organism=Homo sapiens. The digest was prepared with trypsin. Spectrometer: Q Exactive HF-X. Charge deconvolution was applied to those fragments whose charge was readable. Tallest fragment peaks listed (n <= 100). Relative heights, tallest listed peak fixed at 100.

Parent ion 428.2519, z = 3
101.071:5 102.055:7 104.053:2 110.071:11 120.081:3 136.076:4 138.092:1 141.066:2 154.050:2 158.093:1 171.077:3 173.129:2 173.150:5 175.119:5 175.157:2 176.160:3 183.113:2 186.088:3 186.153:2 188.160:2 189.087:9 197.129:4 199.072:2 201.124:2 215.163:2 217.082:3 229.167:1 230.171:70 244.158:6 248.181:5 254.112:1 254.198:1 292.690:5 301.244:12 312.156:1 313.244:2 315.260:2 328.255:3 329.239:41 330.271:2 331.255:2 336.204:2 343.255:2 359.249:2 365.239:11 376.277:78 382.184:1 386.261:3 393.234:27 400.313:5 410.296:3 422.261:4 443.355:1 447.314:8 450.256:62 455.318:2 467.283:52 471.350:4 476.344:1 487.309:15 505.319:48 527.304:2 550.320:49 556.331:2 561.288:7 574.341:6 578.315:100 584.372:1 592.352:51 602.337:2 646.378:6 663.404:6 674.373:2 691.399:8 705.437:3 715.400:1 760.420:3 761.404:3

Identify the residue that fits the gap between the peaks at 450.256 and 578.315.
The spacing of 128.059 matches glutamine (Q), whose residue mass is 128.059.

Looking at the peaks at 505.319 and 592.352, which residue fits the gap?
The gap equals 87.033 and corresponds to serine (S), which has a residue mass of 87.032.

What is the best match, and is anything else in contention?
[+229.1629]-YGQLSEK[+229.1629], secure

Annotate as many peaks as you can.
101.071 = immonium Q; 102.055 = immonium E; 136.076 = immonium Y; 158.093 = internal GQ-CO; 173.129 = internal LS-CO; 183.113 = internal LS-H2O; 186.088 = internal GQ; 189.087 = internal SE-CO; 199.072 = internal SE-H2O; 201.124 = internal LS; 217.082 = internal SE; 230.171 = whole tag; 244.158 = y2-H2O(2+); 359.249 = y1-NH3; 365.239 = a1; 376.277 = y1; 393.234 = b1; 422.261 = a2; 450.256 = b2; 487.309 = y2-H2O; 505.319 = y2; 550.320 = a3; 561.288 = b3-NH3; 574.341 = y3-H2O; 578.315 = b3; 592.352 = y3; 663.404 = a4; 674.373 = b4-NH3; 691.399 = b4; 705.437 = y4; 760.420 = b5-H2O; 761.404 = b5-NH3

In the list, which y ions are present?
y1, y2, y3 and y4.

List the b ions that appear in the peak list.
b1, b2, b3 and b4.

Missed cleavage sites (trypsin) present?
Zero.